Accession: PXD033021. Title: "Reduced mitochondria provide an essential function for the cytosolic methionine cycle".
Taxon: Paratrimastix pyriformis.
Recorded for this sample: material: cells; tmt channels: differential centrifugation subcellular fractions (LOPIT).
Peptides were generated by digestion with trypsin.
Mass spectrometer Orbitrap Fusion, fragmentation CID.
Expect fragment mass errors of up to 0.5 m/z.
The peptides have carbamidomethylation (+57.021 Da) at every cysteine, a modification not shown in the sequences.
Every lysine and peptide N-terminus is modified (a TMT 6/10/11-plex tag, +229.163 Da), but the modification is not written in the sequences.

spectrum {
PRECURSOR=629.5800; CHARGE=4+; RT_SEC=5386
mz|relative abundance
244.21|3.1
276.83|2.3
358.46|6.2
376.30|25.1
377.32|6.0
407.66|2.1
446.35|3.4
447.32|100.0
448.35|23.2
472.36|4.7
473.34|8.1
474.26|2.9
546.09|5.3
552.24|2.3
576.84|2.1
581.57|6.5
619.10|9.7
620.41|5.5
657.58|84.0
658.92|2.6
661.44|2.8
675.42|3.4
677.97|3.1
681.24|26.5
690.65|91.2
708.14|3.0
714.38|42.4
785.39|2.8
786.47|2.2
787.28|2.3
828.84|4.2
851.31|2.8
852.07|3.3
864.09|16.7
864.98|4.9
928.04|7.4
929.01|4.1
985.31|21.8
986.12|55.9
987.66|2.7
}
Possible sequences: {"HNAYVEFADEHIAQDVAK": "almost certain, 99%"}
Mods: only the fixed ones | Theoretical neutral mass: 2514.2909 Da | Mass error: +0.0 ppm | Share of listed intensity explained: 74% | Backbone bonds with an ion: 9 of 17 | Precursor neutral mass: 2514.291 Da | Residues the ladder does not order: H1-A3, Y4-E6, F7-A8, E10-A13
Peak assignments: b3++ at 276.83, y1 at 376.30, y1 M+1 at 377.32, y2 at 447.32, y2 M+1 at 448.35, b6++ at 472.36, b3 at 552.24, b14+++ at 619.10, y9++ at 620.41, b15+++ at 657.58, y4 at 661.44, y10++ at 677.97, b16+++ at 690.65, b17+++ at 714.38, b13++ at 864.09, b14++ at 928.04, b15++ at 985.31